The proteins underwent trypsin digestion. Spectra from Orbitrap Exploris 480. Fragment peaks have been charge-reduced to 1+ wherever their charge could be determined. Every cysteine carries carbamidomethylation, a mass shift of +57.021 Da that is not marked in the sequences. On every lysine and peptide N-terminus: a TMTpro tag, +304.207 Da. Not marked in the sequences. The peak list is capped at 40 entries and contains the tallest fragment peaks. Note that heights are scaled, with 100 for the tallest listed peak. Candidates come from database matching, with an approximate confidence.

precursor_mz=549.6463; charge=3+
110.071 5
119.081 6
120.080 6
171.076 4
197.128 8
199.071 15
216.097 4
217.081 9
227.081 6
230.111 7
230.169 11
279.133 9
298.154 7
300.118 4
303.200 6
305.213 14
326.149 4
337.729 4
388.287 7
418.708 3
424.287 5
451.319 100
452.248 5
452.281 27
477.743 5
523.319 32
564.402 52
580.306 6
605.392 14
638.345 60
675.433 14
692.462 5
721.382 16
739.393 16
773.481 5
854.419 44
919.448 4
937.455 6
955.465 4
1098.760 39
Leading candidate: FADTDTQLK (99%)
Monoisotopic mass: 1645.9172 Da | Precursor neutral mass: 1645.917 Da
Interpreted peaks:
451.319	y1
564.402	y2
692.462	y3
452.281	b1
523.319	b2
638.345	b3
739.393	b4
854.419	b5
955.465	b6
675.433	y3-NH3
721.382	b4-H2O
937.455	b6-H2O
424.287	a1
199.071	DT-H2O internal
217.081	DT internal
230.111	TQ internal
120.080	imm F
305.213	cleaved tag